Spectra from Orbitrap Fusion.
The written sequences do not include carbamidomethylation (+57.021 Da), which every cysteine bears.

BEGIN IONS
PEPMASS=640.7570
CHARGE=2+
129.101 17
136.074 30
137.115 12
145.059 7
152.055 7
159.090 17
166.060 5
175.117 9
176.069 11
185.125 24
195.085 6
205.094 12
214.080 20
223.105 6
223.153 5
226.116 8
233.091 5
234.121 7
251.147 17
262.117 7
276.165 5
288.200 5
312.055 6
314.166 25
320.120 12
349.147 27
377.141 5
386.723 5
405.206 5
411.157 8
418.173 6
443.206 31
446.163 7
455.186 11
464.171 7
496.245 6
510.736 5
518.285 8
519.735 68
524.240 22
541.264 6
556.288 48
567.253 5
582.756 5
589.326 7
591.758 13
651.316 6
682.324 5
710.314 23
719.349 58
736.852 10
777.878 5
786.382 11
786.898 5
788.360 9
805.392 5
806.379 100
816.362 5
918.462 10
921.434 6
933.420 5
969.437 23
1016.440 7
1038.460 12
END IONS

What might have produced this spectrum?
SGS[+79.9663]YSYLEER[+10.0083] (confident, 98%)

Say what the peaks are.
mz,ion
136.074,immonium Y
145.059,b2
185.125,y1
214.080,b3-H3PO4
312.055,b3
314.166,y2
377.141,b4-H3PO4
443.206,y3
464.171,b5-H3PO4
519.735,y8-H3PO4++
556.288,y4
591.758,prec-H3PO4++
719.349,y5
806.379,y6
969.437,y7
1038.460,y8-H3PO4